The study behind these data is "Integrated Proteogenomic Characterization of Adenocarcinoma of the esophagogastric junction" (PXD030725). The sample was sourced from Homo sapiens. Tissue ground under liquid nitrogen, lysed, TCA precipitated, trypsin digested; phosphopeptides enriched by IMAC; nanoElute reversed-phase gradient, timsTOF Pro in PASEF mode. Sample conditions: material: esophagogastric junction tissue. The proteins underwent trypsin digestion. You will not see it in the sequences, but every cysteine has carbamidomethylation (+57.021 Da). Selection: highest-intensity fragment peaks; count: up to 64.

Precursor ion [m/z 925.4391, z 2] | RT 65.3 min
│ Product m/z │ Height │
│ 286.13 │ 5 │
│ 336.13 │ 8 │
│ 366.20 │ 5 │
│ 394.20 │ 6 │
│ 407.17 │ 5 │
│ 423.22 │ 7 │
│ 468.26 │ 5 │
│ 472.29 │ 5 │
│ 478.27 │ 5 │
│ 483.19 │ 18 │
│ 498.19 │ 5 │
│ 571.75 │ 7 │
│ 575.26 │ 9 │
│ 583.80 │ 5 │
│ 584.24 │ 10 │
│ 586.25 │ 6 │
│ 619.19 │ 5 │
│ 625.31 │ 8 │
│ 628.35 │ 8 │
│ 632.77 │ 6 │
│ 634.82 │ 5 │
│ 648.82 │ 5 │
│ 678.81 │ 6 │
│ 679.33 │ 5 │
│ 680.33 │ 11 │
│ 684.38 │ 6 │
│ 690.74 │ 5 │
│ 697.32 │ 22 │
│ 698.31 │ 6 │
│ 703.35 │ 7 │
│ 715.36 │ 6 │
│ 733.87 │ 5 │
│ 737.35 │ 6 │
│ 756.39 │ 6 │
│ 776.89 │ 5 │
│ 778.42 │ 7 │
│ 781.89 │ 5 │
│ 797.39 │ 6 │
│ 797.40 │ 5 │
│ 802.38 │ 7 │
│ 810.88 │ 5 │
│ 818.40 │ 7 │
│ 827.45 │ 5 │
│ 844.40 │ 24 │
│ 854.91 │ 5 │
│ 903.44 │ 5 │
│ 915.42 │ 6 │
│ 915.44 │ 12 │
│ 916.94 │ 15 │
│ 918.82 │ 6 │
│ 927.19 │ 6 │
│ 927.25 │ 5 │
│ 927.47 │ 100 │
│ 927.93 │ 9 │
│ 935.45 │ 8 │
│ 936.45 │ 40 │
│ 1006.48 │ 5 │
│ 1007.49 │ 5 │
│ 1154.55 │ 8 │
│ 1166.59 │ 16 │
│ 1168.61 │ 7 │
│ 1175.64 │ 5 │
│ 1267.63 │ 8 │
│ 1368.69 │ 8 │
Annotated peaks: 423.22 [y3 +FEK]; 737.35 [y6 +NEA]; 935.45 [y8 +PT]; 1006.48 [y9 +A]; 854.91 [y15(2+)]; 336.13 [b3 +[+26.0157]-DGH]; 483.19 [b4 +F]; 584.24 [b5 +T]; 697.32 [b6 +L]; 844.40 [b7 +F]; 915.44 [b8 +A]; 678.81 [b12(2+)]; 625.31 [y11-17(2+)]; 679.33 [b6-18]; 916.94 [precursor-17(2+)]; 1007.49 [y9+i]
Likeliest peptide: [+26.0157]-DGHFTLFAPTNEAFEK (likely, 65%)